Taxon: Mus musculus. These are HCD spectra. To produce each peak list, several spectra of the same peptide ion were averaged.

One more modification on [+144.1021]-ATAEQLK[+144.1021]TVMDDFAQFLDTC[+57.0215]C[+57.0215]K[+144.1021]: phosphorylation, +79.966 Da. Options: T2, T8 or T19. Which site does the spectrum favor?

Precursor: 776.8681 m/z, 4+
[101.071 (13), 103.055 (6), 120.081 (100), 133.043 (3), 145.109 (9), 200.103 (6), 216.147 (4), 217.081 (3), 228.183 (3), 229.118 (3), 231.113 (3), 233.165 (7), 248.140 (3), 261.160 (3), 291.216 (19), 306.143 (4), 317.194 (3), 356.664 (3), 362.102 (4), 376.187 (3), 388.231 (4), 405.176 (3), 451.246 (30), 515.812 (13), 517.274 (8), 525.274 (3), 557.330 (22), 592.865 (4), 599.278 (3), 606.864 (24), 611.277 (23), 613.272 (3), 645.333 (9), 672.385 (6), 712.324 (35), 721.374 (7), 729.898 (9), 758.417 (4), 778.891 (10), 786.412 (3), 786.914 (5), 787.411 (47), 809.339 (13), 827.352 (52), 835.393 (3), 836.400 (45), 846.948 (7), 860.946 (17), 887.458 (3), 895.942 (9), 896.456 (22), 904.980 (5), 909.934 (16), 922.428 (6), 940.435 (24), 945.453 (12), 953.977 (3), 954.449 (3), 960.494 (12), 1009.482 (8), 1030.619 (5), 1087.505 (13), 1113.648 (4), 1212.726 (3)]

For b7^2 at 515.812, b4 at 517.274 and b5 at 645.333, T8 gives a match and placement on T2 gives none. T8 accounts for y4 at 712.324, y5 at 827.352 and b12^2 at 836.400, which T19 cannot do. The site is T8, and the peptide is written [+144.1021]-ATAEQLK[+144.1021]T[+79.9663]VMDDFAQFLDTC[+57.0215]C[+57.0215]K[+144.1021].

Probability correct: 0.99
Assigned peaks:
- y1, 291.216
- y2, 451.246
- y3, 611.277
- y3^2, 306.143
- y4, 712.324
- y4^2, 356.664
- y5, 827.352
- y6, 940.435
- y7, 1087.505
- b1, 216.147
- b2, 317.194
- b3, 388.231
- b4, 517.274
- b5, 645.333
- b6, 758.417
- b7, 1030.619
- b7^2, 515.812
- b10^2, 721.374
- b11^2, 778.891
- b12^2, 836.400
- b13^2, 909.934
- b14^2, 945.453
- b15^2, 1009.482
- y5-18, 809.339
- y5-18^2, 405.176
- y6-18, 922.428
- y8-18^2, 599.278
- b8-98, 1113.648
- b8-98^2, 557.330
- b9-98, 1212.726
- b9-98^2, 606.864
- b10-98^2, 672.385
- b11-98^2, 729.898
- b12-98^2, 787.411
- b13-98^2, 860.946
- b14-98^2, 896.456
- b15-98^2, 960.494
- internal AQ, 200.103
- internal DT, 217.081
- internal LD, 229.118
- internal VM, 231.113
- internal FL-28, 233.165
- internal FL, 261.160
- internal MDD, 362.102
- internal FLD, 376.187
- Imm-Q, 101.071
- Imm-F, 120.081
- Imm-C(cam), 133.043
- whole tag, 145.109